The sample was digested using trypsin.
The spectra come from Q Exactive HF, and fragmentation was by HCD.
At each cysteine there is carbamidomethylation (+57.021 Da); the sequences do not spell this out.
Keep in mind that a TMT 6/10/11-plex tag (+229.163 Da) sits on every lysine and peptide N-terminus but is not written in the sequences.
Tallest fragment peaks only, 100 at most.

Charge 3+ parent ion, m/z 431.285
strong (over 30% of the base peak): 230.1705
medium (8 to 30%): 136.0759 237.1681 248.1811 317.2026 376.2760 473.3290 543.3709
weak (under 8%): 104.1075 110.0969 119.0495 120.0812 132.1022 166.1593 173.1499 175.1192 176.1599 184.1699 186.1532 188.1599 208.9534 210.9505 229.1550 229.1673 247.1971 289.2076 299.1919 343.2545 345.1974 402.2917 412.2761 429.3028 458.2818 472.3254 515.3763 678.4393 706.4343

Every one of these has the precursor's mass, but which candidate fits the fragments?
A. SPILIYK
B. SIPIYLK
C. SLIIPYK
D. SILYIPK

Chosen: D (SILYIPK). Tally of matched b and y ions: 2 for A, 2 for B, 3 for C and 6 for D.

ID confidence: 95%
Fragment assignments: 136.0759 -> immonium Y; 230.1705 -> cleaved tag; 237.1681 -> y2^2; 289.2076 -> a1; 317.2026 -> b1; 376.2760 -> y1; 402.2917 -> a2; 412.2761 -> b2-H2O; 473.3290 -> y2; 515.3763 -> a3; 543.3709 -> b3; 678.4393 -> a4; 706.4343 -> b4